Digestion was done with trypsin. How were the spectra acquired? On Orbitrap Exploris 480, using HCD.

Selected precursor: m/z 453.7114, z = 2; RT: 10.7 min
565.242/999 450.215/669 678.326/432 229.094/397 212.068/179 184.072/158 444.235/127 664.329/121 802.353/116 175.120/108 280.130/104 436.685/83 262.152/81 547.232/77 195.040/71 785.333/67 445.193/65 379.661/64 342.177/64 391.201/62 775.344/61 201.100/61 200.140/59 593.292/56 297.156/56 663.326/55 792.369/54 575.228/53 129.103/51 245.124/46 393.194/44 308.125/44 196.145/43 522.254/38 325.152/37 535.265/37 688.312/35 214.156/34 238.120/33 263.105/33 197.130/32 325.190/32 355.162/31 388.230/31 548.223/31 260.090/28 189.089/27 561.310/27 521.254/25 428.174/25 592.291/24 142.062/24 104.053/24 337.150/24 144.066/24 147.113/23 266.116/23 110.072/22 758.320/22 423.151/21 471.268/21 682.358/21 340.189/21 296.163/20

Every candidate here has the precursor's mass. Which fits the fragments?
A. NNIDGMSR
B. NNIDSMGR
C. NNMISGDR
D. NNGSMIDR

Candidate A, NNIDGMSR. Number of matched b and y ions: 9 for A, 7 for B, 4 for C and 4 for D.

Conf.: very strong
Marked peaks: 175.120 y(1), 262.152 y(2), 393.194 y(3), 450.215 y(4), 565.242 y(5), 678.326 y(6), 792.369 y(7), 229.094 b(2), 342.177 b(3), 245.124 y(2)-NH3, 547.232 y(5)-H2O, 775.344 y(7)-NH3, 212.068 b(2)-NH3, 325.152 b(3)-NH3, 201.100 a(2), 445.193 precursor-NH3++, 104.053 immonium M